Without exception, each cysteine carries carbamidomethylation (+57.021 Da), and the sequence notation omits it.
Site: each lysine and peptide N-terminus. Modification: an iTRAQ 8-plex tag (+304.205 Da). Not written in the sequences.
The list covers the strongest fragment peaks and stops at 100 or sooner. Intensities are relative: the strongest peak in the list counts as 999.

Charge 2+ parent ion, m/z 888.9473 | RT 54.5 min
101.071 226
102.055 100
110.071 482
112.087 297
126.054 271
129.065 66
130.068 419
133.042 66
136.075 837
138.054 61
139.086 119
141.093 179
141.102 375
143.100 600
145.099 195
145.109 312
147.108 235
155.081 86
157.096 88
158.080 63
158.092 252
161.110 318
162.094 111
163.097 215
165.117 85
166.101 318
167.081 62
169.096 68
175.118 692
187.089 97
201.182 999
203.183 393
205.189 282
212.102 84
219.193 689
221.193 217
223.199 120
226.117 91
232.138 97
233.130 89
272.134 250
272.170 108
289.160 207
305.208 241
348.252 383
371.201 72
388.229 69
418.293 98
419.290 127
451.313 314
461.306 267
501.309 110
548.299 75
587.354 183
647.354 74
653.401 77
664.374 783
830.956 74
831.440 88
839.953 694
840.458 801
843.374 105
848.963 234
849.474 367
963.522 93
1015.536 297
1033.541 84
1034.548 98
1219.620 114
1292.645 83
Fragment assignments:
- y1 +R, 175.12
- y2 +G, 232.14
- y3 +G, 289.16
- y4 +V, 388.23
- y5 +L, 501.31
- y6 +Y, 664.37
- y9 +ALD, 963.52
- b1 +R, 461.31
- y1-NH3, 158.09
- y3-NH3, 272.13
- y4-NH3, 371.20
- y6-NH3, 647.35
- b3-H3PO4, 587.35
- b7-H3PO4, 1015.54
- p-H3PO4++, 839.95
- E immonium, 102.06
- R-NH3 immonium, 112.09
- Y immonium, 136.08
- p-H3PO4++ isotope, 840.46
Suggested sequence: RGS[+79.9663]EALDYLVGGR (99%)
Modified residues: phosphorylation on S3
Chemical formula: C66[13C]7H122N22[15N]O26P
Theoretical neutral mass: 1775.8874 Da
Precursor mass error: -4.1 ppm
Explained intensity: 36%
Cleavages seen: 8 of 12
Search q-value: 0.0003
Neutral mass: 1775.880 Da
Order taken from the database: G2-E4, A5-D7

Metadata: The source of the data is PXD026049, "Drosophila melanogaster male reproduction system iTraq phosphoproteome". Species: Drosophila melanogaster. Sample details: material: male reproductive system (testis, accessory gland, ejaculatory duct, ejaculatory bulb); extract: TiO2 phosphopeptide enrichment; mixed conditions: Wolbachia wMel-infected and uninfected males, 3 replicates each. Digestion of the proteins employed trypsin. MS/MS on Q Exactive HF, fragmentation by HCD.